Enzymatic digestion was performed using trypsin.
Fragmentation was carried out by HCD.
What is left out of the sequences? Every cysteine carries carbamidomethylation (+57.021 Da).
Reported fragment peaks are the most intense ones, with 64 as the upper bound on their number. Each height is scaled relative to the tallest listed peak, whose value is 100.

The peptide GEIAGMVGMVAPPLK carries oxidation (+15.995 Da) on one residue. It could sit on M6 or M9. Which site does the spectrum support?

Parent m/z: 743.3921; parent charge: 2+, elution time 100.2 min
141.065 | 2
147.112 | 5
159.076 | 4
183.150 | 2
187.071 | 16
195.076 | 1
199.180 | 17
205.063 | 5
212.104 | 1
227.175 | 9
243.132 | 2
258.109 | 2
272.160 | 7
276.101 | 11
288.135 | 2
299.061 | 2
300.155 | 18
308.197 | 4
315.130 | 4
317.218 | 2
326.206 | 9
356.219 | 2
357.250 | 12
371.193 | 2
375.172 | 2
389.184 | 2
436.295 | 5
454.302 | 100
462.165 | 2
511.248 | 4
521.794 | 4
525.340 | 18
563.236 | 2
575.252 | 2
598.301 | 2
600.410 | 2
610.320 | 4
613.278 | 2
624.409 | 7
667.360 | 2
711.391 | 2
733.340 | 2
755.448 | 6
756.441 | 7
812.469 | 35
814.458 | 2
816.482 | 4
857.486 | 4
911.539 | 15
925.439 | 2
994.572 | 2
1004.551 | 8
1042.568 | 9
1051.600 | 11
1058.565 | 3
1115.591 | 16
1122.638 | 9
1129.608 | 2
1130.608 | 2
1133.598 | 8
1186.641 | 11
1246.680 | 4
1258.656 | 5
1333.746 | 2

The modification is located at M6, i.e. GEIAGM[+15.9949]VGMVAPPLK. On the basis of y7 at 755.448, y8 at 812.469 and y9 at 911.539, the site that fits is M6, not M9.

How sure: 99%
Explained peaks: {"y1": 147.112, "a2": 159.076, "b2": 187.071, "GM[+15.9949] internal": 205.063, "EI internal": 243.132, "a3": 272.160, "AGM[+15.9949] internal": 276.101, "VGM internal": 288.135, "b3": 300.155, "PPL internal": 308.197, "y3": 357.250, "b4": 371.193, "AGM[+15.9949]V internal": 375.172, "IAGM[+15.9949] internal": 389.184, "y4-18": 436.295, "y4": 454.302, "b6-64": 511.248, "y5": 525.340, "b6": 575.252, "b7-64": 610.320, "y6": 624.409, "precursor-64^2": 711.391, "y7": 755.448, "y8": 812.469, "y9": 911.539, "y10-64": 994.572, "y11-64": 1051.600, "y10": 1058.565, "y11": 1115.591, "y12-64": 1122.638, "y12": 1186.641}
Probably mixed in: LIESPETDGLIVAK/2 at m/z 742.91, with b2 227.175, y3 317.218, b3 356.219, y6 600.410, y8 816.482, y11 1129.608, y12 1258.656